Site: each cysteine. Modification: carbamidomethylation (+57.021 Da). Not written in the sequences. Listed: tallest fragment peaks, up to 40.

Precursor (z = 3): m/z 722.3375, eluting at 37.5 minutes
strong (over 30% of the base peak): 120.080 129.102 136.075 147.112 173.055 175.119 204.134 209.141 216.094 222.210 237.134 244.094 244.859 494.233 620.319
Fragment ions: 147.112 = y1, 204.134 = y2, 173.055 = b1, 244.094 = b2, 494.233 = b4, 129.102 = y1-H2O, 216.094 = a2, 209.141 = int(HV-CO), 237.134 = int(HV), 136.075 = Imm-Y
Rank 1: [+43.0058]-EAIHVISCGYEDKTEWGK (40%)
Neutral mass: 2163.991 Da

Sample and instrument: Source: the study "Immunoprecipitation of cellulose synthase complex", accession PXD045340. The biological material was derived from Arabidopsis thaliana. The proteins were cleaved with trypsin. Which instrument and fragmentation? Q Exactive and HCD.